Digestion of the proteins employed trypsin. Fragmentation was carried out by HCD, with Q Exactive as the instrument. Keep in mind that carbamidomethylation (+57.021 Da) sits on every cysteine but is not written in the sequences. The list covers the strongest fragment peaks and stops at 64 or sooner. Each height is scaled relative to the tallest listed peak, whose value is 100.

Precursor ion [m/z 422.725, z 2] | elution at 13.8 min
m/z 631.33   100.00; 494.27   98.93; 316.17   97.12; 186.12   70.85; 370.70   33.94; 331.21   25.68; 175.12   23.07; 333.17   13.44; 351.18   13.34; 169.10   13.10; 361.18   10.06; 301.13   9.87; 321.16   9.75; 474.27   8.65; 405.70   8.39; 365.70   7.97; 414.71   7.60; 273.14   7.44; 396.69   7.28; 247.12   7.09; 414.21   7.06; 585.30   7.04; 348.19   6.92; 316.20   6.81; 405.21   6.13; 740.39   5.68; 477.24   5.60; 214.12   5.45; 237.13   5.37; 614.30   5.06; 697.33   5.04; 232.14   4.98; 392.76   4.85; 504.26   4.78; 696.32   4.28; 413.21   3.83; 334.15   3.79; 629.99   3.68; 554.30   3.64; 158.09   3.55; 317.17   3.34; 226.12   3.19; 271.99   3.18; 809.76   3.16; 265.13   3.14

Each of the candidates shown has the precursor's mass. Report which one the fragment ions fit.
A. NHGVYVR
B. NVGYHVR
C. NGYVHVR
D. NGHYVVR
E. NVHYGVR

E; NVHYGVR. b and y ions matched to peaks: 2 for A, 5 for B, 2 for C, 2 for D and 8 for E.

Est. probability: 0.99
Peak identities: 631.33 is y5; 494.27 is y4; 316.17 is y5++; 186.12 is a2; 331.21 is y3; 175.12 is y1; 333.17 is b3-H2O; 351.18 is b3; 301.13 is HY internal; 365.70 is y6++; 273.14 is HY-CO internal; 414.21 is parent-NH3++; 477.24 is y4-NH3; 214.12 is b2; 237.13 is VH internal; 614.30 is y5-NH3; 334.15 is b3-NH3; 158.09 is y1-NH3